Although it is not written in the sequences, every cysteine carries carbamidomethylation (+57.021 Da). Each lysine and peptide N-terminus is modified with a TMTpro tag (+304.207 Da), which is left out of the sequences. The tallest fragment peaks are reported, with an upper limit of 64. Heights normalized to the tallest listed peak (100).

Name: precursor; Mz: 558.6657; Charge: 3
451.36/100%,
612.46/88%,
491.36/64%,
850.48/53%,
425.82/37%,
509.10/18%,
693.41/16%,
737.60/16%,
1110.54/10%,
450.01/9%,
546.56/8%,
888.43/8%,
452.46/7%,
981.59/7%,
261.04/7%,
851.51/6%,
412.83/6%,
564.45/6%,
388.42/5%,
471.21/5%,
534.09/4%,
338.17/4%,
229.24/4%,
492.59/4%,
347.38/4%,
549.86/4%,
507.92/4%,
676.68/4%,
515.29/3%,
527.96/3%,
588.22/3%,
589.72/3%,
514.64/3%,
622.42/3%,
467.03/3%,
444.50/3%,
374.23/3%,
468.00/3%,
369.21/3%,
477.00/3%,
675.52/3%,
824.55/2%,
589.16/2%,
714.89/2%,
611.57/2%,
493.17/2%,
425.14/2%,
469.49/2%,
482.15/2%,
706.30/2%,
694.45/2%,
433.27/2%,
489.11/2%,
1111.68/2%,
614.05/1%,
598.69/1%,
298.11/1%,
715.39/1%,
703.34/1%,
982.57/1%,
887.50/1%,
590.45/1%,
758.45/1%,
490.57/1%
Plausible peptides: {"GFIDLMELK": "low, 50%", "GFLDIMEIK": "low, 50%"}
Measured neutral mass: 1672.975 Da
Peaks accounted for under the best match: 451.36 (y(1)) | 564.45 (y(2)) | 693.41 (y(3)) | 347.38 (y(3)(2+)) | 824.55 (y(4)) | 412.83 (y(4)(2+)) | 469.49 (y(5)(2+)) | 622.42 (b(3)) | 737.60 (b(4)) | 369.21 (b(4)(2+)) | 850.48 (b(5)) | 425.82 (b(5)(2+)) | 981.59 (b(6)) | 491.36 (b(6)(2+)) | 1110.54 (b(7)) | 612.46 (b(8)(2+)) | 675.52 (y(3)-H2O) | 452.46 (y(1) M+1) | 694.45 (y(3) M+1) | 851.51 (b(5) M+1) | 982.57 (b(6) M+1) | 1111.68 (b(7) M+1)

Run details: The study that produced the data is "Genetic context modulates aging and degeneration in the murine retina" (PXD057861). The sample was obtained from Mus musculus. Recorded for this sample: material: retina; mixed conditions: nine mouse strains at 4, 12 and 18 months, both sexes, plus pooled carrier channel. Digestion of the proteins employed trypsin. The instrument in this experiment was Orbitrap Eclipse; ions were fragmented by CID. Fragments were measured at unit resolution, so match them within 0.5 m/z.